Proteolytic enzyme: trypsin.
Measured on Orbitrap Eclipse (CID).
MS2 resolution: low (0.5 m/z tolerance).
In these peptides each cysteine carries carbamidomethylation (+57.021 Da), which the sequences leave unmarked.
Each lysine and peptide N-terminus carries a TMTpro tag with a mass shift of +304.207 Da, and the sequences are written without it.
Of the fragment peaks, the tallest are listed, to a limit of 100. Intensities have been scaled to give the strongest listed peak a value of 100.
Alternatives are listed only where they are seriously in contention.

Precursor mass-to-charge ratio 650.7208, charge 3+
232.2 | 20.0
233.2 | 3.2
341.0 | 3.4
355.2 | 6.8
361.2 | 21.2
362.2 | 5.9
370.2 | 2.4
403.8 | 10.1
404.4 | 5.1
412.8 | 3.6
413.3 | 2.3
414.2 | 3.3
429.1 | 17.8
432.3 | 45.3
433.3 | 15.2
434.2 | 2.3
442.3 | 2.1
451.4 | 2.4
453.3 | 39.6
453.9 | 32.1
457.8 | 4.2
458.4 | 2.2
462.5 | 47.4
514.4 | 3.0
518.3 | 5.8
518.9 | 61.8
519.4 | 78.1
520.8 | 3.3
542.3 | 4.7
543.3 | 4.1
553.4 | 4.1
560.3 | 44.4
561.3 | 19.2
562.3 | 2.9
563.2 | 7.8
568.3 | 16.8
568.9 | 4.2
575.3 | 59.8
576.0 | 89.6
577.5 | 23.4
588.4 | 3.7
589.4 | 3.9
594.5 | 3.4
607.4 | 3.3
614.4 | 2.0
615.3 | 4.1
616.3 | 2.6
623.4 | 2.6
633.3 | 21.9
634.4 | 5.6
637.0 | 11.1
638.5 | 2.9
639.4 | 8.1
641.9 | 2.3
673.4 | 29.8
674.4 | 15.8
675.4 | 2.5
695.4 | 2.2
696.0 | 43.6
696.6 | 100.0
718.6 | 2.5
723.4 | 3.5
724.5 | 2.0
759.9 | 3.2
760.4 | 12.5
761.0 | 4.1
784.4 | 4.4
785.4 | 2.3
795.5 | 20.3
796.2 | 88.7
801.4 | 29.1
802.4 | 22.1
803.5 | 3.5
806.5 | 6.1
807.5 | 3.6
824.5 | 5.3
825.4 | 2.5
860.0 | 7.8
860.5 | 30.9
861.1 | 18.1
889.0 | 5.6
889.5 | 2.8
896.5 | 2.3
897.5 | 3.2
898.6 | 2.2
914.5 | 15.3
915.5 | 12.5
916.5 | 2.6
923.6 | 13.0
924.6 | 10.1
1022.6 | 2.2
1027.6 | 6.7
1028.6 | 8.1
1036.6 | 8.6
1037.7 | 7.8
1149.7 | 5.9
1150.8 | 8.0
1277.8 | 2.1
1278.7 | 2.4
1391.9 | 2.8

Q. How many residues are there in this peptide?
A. It contains 15 residues.

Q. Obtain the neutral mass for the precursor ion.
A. 1949.141 Da, which is the difference m/z − 1.00728 multiplied by 3.

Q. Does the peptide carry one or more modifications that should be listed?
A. Modifications to report: none.

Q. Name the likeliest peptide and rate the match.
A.
1. TFVATVLLQLQAEGR (0.90)

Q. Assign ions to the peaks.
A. y_2 (232.2) | y_3 (361.2) | y_3 iso1 (362.2) | y_4-H2O (414.2) | y_4 (432.3) | y_4 iso1 (433.3) | y_8++ (457.8) | b_6++ (462.5) | y_9++ (514.4) | b_7++ (518.9) | y_5-H2O (542.3) | b_2 (553.4) | y_5 (560.3) | y_5 iso1 (561.3) | b_8++ (575.3) | b_9++ (639.4) | y_6 (673.4) | y_6 iso1 (674.4) | b_10++ (696.0) | b_4 (723.4) | b_4 iso1 (724.5) | b_11++ (760.4) | y_7-NH3 (784.4) | y_7-NH3 iso1 (785.4) | b_12++ (795.5) | y_7 (801.4) | b_5-H2O (806.5) | b_5-H2O iso1 (807.5) | b_5 (824.5) | b_5 iso1 (825.4) | b_13++ (860.5) | y_8-H2O (896.5) | y_8 (914.5) | b_6 (923.6) | y_9 (1027.6) | b_7 (1036.6) | b_8 (1149.7) | b_9 (1277.8)

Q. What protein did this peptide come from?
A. D-alanyl-D-alanine carboxypeptidase (KY5_2768c, A0A291Q8D9), residues 102 to 116; number of other genes with the same peptide: 1.

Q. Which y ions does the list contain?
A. y2, y3, y4, y5, y6, y7, y8 and y9.

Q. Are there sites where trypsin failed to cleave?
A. No.

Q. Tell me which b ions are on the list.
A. b2, b4, b5, b6, b7, b8, b9, b10, b11, b12 and b13.